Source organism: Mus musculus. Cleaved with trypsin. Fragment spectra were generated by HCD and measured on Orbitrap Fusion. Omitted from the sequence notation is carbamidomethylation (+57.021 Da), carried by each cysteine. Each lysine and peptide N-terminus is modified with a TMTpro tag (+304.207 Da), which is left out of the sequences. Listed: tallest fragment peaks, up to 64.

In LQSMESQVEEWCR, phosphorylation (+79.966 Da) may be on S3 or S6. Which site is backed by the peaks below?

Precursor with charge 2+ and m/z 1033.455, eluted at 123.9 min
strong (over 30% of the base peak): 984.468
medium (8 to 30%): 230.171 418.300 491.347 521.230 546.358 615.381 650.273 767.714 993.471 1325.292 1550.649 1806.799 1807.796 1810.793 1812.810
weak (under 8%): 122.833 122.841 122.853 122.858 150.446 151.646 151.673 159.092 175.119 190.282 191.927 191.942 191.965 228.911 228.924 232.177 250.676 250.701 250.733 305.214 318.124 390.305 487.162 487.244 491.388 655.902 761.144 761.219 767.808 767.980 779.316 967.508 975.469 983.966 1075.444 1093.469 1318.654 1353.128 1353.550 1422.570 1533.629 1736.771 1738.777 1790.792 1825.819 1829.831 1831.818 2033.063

y8 at 1093.469 and y10 at 1353.550 will fit S3 but will not fit S6. The modification sits at S3, so the peptide is LQS[+79.9663]MESQVEEWCR.

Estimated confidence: firm
Annotated peaks:
W immonium: 159.092
y1: 175.119
tag ion: 305.214
y2-NH3: 318.124
a1: 390.305
b1: 418.300
y3: 521.230
b2: 546.358
b3-H3PO4: 615.381
y4: 650.273
y5: 779.316
precursor-H3PO4++: 984.468
y8: 1093.469
y10: 1353.550
y11-H3PO4: 1422.570
y12-H3PO4: 1550.649